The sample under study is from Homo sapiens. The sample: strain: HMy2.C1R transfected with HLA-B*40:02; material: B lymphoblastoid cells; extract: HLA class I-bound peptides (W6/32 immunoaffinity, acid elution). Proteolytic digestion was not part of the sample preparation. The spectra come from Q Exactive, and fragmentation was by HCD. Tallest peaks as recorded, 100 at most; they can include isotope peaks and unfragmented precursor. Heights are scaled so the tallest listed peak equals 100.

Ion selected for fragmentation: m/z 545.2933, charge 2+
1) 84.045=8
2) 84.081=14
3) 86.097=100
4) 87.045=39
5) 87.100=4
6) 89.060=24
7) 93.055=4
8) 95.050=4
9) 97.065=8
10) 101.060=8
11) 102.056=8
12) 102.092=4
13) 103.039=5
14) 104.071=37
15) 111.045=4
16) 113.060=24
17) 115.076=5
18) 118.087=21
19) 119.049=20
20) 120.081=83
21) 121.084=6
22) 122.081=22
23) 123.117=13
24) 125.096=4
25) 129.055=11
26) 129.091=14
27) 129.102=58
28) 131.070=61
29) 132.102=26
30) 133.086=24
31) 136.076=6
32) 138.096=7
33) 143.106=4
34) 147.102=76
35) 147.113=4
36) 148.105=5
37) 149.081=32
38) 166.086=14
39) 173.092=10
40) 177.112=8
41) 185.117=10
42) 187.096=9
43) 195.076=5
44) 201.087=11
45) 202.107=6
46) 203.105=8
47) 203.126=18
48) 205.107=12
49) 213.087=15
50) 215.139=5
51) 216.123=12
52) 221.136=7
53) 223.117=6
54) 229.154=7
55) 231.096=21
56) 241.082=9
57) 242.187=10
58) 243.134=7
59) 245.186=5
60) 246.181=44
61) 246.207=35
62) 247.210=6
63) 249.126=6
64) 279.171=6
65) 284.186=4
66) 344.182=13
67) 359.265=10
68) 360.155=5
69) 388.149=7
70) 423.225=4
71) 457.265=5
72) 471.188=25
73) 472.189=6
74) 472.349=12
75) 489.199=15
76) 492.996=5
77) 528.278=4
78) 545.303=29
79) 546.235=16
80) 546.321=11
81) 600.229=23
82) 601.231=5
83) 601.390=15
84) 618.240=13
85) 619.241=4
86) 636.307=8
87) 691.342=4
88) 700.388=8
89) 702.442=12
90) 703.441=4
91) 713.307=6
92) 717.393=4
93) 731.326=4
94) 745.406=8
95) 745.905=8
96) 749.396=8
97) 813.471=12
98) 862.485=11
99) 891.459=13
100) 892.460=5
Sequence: [Gln->pyro-Glu]-QEFTELLKV
P(correct): 99%
Mods: cyclisation to pyroglutamate on the N-terminus
Elemental formula: C51H80N10O16
Calculated monoisotopic mass: 1088.5754 Da
Precursor mass error: -3.1 ppm
Share of listed intensity explained: 35%
Backbone bonds with an ion: 7 of 8
Species: Homo sapiens
Precursor neutral mass: 1088.572 Da
Residues the ladder does not order: Q1-E2
Identified fragments: 84.05 [a1], 84.08 [imm(K-17)], 86.10 [imm(L/I)], 87.10 [imm(L/I) M+1], 102.06 [imm(E)], 118.09 [y1], 120.08 [imm(F)], 121.08 [imm(F) M+1], 213.09 [a2], 229.15 [y2-17], 241.08 [b2], 246.18 [y2], 344.18 [int. TEL], 359.27 [y3], 360.16 [a3], 388.15 [b3], 457.27 [int. TELL], 471.19 [b4-18], 472.19 [b4-18 M+1], 472.35 [y4], 489.20 [b4], 600.23 [b5-18], 601.23 [b5-18 M+1], 601.39 [y5], 618.24 [b5], 619.24 [b5 M+1], 702.44 [y6], 703.44 [y6 M+1], 713.31 [b6-18], 731.33 [b6]